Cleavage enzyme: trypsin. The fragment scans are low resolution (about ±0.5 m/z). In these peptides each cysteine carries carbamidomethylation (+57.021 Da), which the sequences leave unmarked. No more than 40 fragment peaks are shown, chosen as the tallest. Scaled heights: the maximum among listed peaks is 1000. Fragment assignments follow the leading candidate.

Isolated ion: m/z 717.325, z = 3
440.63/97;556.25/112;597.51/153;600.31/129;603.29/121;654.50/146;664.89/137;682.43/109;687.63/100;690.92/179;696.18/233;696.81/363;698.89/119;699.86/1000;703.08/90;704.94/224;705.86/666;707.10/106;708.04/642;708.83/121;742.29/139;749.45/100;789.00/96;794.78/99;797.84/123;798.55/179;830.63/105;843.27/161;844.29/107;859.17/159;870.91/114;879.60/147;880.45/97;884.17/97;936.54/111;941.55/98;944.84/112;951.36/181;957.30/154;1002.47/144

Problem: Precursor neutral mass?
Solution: First m/z − 1.00728, then × 3: 2148.953 Da.

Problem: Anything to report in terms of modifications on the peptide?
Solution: No reportable modification.

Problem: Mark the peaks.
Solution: 440.63 -> b8(2+), 556.25 -> y4, 597.51 -> b11(2+), 600.31 -> y10(2+), 654.50 -> b12(2+), 704.94 -> b13(2+), 742.29 -> y6, 749.45 -> b7 or y13-H2O(2+), 797.84 -> b15(2+), 843.27 -> y7, 844.29 -> y7 isotope, 879.60 -> b16(2+), 944.84 -> b17(2+), 951.36 -> b9, 957.30 -> y8, 1002.47 -> b18(2+)

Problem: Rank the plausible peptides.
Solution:
1. LHISPSNMANQNTGEYMDK (99%)